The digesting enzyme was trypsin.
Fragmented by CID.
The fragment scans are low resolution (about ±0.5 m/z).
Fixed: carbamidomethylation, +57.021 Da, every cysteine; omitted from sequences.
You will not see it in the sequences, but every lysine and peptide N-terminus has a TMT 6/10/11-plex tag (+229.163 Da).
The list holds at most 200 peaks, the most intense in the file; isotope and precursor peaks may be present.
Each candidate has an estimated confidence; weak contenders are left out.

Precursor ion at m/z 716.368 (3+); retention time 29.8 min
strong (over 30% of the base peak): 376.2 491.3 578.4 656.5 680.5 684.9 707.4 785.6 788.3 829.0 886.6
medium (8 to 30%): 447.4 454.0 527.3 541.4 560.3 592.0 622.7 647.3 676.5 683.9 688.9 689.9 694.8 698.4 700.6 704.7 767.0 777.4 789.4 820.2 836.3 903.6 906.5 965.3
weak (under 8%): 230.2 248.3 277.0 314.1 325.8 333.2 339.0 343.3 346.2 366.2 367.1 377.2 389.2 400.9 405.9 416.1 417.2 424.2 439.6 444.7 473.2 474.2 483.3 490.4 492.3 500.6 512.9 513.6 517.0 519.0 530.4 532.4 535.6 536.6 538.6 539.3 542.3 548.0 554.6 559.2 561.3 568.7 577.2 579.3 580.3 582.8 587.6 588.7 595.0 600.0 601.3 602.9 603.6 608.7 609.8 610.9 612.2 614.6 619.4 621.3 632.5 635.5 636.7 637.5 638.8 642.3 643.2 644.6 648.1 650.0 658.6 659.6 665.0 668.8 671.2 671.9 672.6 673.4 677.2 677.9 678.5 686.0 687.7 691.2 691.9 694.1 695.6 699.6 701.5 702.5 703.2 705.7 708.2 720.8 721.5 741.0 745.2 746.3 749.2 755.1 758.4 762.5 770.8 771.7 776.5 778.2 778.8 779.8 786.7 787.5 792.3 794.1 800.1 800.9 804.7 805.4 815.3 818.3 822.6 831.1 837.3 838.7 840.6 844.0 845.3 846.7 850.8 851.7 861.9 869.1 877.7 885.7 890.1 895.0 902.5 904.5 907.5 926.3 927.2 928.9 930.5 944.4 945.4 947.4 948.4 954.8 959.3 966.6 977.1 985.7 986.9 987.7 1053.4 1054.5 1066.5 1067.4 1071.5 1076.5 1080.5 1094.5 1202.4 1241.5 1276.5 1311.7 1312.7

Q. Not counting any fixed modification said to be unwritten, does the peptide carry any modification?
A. Modifications to report: none.

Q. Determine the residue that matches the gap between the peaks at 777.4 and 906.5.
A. The interval measures 129.1 and matches glutamate (E), residue mass 129.0.

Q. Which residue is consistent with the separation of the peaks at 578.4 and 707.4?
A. The interval measures 129.0 and matches glutamate (E), residue mass 129.0.

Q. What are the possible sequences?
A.
1) HTPLVEFEEEESDK, 99%

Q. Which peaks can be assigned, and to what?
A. y1 = 376.2; y2 = 491.3; y3 = 578.4; y4 = 707.4; y5 = 836.3; y6 = 965.3; y7 = 1094.5; y8 = 1241.5; b1 = 367.1; b5 = 777.4; b6 = 906.5; b6++ = 454.0; b7 = 1053.4; b7++ = 527.3; b8++ = 592.0; b9++ = 656.5; b11++ = 785.6; b12++ = 829.0; b13++ = 886.6; y3-H2O = 560.3; b9-H2O++ = 647.3; y1 iso1 = 377.2; y2 iso1 = 492.3; y3 iso1 = 579.3; y4 iso1 = 708.2; b5 iso1 = 778.2; y5 iso1 = 837.3; b6 iso1 = 907.5; b7 iso1 = 1054.5

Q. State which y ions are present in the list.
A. y1, y2, y3, y4, y5, y6, y7 and y8.

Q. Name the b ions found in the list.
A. b1, b5, b6, b7, b8, b9, b11, b12 and b13.

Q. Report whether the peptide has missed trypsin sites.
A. None were missed.